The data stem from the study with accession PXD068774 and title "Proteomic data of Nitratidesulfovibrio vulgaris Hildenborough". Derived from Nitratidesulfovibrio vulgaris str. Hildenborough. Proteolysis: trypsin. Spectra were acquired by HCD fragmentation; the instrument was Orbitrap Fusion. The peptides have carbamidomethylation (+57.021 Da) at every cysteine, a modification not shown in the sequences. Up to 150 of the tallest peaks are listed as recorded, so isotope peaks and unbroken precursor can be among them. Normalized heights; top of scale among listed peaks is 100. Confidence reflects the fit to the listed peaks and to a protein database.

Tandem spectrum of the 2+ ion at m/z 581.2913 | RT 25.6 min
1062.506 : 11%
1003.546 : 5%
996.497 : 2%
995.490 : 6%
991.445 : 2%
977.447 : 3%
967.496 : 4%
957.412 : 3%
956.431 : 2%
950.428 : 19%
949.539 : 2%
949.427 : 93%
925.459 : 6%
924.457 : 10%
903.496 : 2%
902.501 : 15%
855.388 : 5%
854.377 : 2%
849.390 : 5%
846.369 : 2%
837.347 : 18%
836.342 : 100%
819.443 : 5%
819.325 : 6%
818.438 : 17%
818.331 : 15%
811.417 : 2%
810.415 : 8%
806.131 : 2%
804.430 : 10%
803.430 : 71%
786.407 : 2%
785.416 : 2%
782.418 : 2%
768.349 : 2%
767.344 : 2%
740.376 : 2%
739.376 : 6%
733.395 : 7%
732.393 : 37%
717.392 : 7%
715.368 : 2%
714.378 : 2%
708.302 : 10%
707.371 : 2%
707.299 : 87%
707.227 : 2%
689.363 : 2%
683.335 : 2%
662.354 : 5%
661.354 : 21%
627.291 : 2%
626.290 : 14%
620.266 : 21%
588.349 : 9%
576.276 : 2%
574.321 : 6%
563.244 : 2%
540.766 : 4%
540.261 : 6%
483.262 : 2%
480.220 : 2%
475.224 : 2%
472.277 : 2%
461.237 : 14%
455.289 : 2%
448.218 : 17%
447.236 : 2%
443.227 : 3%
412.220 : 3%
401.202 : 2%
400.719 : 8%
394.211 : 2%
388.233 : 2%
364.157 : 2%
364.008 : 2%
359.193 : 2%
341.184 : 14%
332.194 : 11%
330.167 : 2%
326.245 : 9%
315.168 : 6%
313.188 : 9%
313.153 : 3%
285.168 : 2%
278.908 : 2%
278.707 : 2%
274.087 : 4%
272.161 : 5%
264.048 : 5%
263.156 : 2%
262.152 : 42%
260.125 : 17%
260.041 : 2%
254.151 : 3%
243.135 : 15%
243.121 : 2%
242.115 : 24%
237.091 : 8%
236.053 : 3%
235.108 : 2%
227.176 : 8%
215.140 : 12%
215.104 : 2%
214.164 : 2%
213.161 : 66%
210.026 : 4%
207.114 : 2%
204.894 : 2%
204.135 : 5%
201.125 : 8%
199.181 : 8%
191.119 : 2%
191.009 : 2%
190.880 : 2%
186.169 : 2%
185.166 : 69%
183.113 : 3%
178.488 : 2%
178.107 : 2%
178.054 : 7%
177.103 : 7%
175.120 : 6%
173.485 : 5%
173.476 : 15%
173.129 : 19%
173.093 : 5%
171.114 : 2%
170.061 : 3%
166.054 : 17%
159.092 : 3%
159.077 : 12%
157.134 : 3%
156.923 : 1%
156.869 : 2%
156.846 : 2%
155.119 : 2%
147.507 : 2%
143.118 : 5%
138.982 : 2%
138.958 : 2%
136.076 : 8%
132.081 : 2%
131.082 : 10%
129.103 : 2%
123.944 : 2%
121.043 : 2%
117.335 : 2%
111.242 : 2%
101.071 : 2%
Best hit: VLIESGDADSR, 0.99
Formula: C47H80N14O20 | Calculated mass: 1160.5673 Da | Explained intensity: 48% | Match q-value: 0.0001 | Organism: Nitratidesulfovibrio vulgaris | Precursor neutral mass: 1160.568 Da | Residues whose order the peaks leave open: A8-D9
Peaks accounted for:
ion	m/z
y1	175.120
a2	185.166
a2 isotope	186.169
internal-LI-28	199.181
b2	213.161
b2 isotope	214.164
internal-IE-28	215.140
internal-LI	227.176
internal-IE	243.135
y2	262.152
y2 isotope	263.156
b3	326.245
internal-IES	330.167
y4	448.218
b4	455.289
y5	563.244
y6	620.266
y7	707.299
y7 isotope	708.302
y8-18	818.331
y8	836.342
y8 isotope	837.347
y9	949.427
y9 isotope	950.428
y10	1062.506
Probable co-eluting peptide: SATVAASIEQGK, 2+, precursor 581.31. Ions: b2 159.077, y2 204.135, b3 260.125, y3 332.194, b4 359.193, y4 461.237, y5 574.321, y6 661.354, y7 732.393, y8 803.430, y9 902.501, y10 1003.546